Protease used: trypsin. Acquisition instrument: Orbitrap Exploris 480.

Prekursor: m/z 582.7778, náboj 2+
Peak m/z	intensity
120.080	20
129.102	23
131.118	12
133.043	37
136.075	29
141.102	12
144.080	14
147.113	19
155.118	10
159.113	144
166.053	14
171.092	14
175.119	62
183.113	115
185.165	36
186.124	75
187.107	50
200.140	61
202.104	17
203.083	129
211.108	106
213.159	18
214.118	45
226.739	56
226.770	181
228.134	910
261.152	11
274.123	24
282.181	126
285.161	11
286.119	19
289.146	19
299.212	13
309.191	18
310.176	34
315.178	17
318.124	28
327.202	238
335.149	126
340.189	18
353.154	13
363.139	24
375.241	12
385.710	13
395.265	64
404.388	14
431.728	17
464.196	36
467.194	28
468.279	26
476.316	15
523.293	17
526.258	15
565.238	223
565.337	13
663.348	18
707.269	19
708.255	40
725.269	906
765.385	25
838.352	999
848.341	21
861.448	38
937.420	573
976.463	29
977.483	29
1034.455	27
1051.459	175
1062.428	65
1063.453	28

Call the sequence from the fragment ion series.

A precursor at m/z 582.7778 with charge 2+ means a neutral mass of 1163.541 Da.

y ladder from the C-terminus, baseline water + proton = 19.018:
y1 175.119: +156.101 = R
y2 335.149: +160.030 = C(+57.02)
y3 464.196: +129.047 = E
y4 565.238: +101.042 = T
y5 725.269: +160.031 = C(+57.02)
y6 838.352: +113.083 = L/I
y7 937.420: +99.068 = V
y8 1051.459: +114.039 = N
Difference between MH+ and the last y ion: 113.09 = L/I

b series, N-terminal residue first, counted from a proton (1.007):
b2 228.134: +227.127 = possibly A + R, or L/I + N, or Q + V
b3 327.202: +99.068 = V

Calculated mass 1163.543 Da; matched peptide LNVLC[Carbamidomethyl]TEC[Carbamidomethyl]R. Note that the steps do not separate L from I.

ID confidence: confident, 99%
Annotation: 133.043 is imm. C(cam); 175.119 is y1; 185.165 is internal VL-CO; 186.124 is internal NV-CO; 200.140 is a2; 211.108 is b2-NH3; 213.159 is internal VL; 214.118 is internal NV; 228.134 is b2; 274.123 is internal LC[Carbamidomethyl]; 309.191 is b3-H2O; 310.176 is b3-NH3; 318.124 is y2-NH3; 327.202 is b3; 335.149 is y2; 363.139 is y5^2; 464.196 is y3; 565.238 is y4; 725.269 is y5; 838.352 is y6; 937.420 is y7; 1051.459 is y8